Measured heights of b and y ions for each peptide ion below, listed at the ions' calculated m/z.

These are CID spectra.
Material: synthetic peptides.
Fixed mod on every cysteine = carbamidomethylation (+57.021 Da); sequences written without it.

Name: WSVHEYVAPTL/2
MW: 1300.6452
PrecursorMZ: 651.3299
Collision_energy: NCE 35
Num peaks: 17
233.150 4 y2+
330.202 46 y3+
401.239 19 y4+
486.732 2 b8++
500.308 2 y5+
510.246 2 b4+
535.259 8 b9++
558.290 2 y10++
585.783 15 b10++
639.289 4 b5+
792.414 1 y7+
802.352 4 b6+
901.420 35 b7+
929.473 1 y8+
972.457 100 b8+
1069.510 1 b9+
1170.558 1 b10+

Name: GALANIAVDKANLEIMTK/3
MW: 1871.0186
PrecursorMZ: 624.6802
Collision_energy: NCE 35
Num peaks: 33
242.150 5 b3+
248.160 5 y2+
313.187 5 b4+
367.709 1 y6++
379.201 3 y3+
424.731 3 y7++
427.230 3 b5+
460.250 1 y8++
477.274 4 b10++
492.285 6 y4+
512.793 7 b11++
524.297 13 y9++
540.314 11 b6+
569.814 11 b12++
611.351 2 b7+
631.345 23 y11++
666.863 65 y12++
690.878 16 b14++
710.420 6 b8+
723.405 30 y13++
734.412 11 y6+
747.420 4 b15++
780.427 71 y14++
812.940 18 b16++
815.945 100 y15++
825.446 3 b9+
848.455 13 y7+
863.464 10 b17++
872.487 43 y16++
919.492 5 y8+
953.541 1 b10+
1024.579 2 b11+
1138.621 1 b12+

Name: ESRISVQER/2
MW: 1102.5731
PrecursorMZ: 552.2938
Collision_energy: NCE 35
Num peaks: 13
175.119 4 y1+
304.162 1 y2+
373.183 3 b3+
432.220 3 y3+
444.257 2 y7++
486.267 1 b4+
487.773 100 y8++
531.289 4 y4+
618.321 10 y5+
672.367 3 b6+
731.405 10 y6+
800.426 5 b7+
929.469 10 b8+

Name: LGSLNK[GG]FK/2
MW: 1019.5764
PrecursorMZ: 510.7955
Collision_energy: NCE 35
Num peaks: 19
147.113 3 y1+
171.113 10 b2+
258.145 18 b3+
294.181 36 y2+
325.685 14 y4++
364.208 1 b6++
371.229 9 b4+
382.227 5 y5++
425.743 61 y6++
437.743 1 b7++
454.253 100 y7++
485.272 10 b5+
536.319 28 y3+
650.362 89 y4+
727.410 30 b6+
763.446 26 y5+
850.478 37 y6+
874.478 24 b7+
907.500 27 y7+

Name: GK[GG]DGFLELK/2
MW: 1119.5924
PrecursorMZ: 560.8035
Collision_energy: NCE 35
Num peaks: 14
260.197 27 y2+
300.167 22 b2+
389.239 14 y3+
415.194 18 b3+
472.215 3 b4+
502.324 16 y4+
532.293 47 y8++
619.283 8 b5+
649.392 6 y5+
706.413 44 y6+
732.367 14 b6+
821.440 100 y7+
861.410 31 b7+
974.494 16 b8+

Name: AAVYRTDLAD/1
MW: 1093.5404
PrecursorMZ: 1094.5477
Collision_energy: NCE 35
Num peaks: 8
561.314 9 b5+
662.362 4 b6+
690.342 2 y6+
777.389 100 b7+
853.405 4 y7+
890.473 21 b8+
952.473 3 y8+
961.510 67 b9+

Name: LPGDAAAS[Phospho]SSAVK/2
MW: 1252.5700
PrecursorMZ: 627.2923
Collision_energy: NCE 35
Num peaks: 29
211.144 6 b2+
246.181 3 y2+
268.166 3 b3+
317.218 3 y3+
329.644 2 y6++
365.163 2 y7++
383.193 23 b4+
400.681 2 y8++
404.250 10 y4+
436.200 5 y9++
454.230 14 b5+
491.282 2 y5+
493.713 3 y10++
522.224 42 y11++
525.267 20 b6+
570.750 100 y12++
596.304 45 b7+
658.281 11 y6+
729.318 17 y7+
763.302 1 b8+
800.355 13 y8+
850.334 2 b9+
871.392 15 y9+
937.366 1 b10+
986.419 4 y10+
1008.403 10 b11+
1043.441 13 y11+
1107.472 10 b12+
1140.493 1 y12+

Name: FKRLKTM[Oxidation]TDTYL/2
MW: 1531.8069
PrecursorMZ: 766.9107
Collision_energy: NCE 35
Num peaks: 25
276.171 1 b2+
295.165 4 y2+
396.213 4 y3+
432.272 9 b3+
511.240 2 y4+
511.794 4 b8++
545.356 5 b4+
551.278 3 y9++
569.308 49 b9++
612.288 3 y5+
619.832 37 b10++
629.329 5 y10++
673.451 37 b5+
693.376 7 y11++
701.363 100 b11++
759.323 3 y6+
774.498 3 b6+
860.371 5 y7+
921.534 9 b7+
988.466 3 y8+
1022.582 4 b8+
1101.550 5 y9+
1137.609 24 b9+
1238.656 3 b10+
1257.651 4 y10+

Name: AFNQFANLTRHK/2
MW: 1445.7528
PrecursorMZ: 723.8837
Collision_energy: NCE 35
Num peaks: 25
219.113 5 b2+
284.172 13 y2+
333.156 11 b3+
440.273 29 y3+
461.214 18 b4+
493.780 8 y8++
541.320 66 y4+
557.809 18 y9++
582.301 8 b10++
608.283 26 b5+
614.831 58 y10++
650.831 47 b11++
654.405 32 y5+
679.320 34 b6+
688.365 29 y11++
768.448 66 y6+
793.363 5 b7+
839.485 87 y7+
906.447 18 b8+
986.553 63 y8+
1007.495 8 b9+
1114.612 16 y9+
1163.596 100 b10+
1228.655 8 y10+
1300.655 42 b11+

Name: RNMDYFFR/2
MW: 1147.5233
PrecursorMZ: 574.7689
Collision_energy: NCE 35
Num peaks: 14
175.119 5 y1+
271.151 1 b2+
322.187 2 y2+
374.177 2 y5++
402.192 2 b3+
469.256 2 y3+
517.219 89 b4+
632.319 100 y4+
680.282 9 b5+
747.346 4 y5+
827.350 18 b6+
878.387 5 y6+
974.419 14 b7+
992.429 12 y7+

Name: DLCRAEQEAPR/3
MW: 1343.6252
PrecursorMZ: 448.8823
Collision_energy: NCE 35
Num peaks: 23
175.119 3 y1+
229.118 14 b2+
272.172 8 y2+
273.129 2 b4++
300.659 7 y5++
308.647 2 b5++
343.209 12 y3+
365.180 2 y6++
373.169 14 b6++
389.149 4 b3+
400.698 2 y7++
437.198 36 b7++
472.251 21 y4+
478.749 20 y8++
501.719 12 b8++
537.238 6 b9++
545.250 2 b4+
558.764 100 y9++
585.764 4 b10++
600.310 14 y5+
616.287 3 b5+
729.353 1 y6+
745.330 6 b6+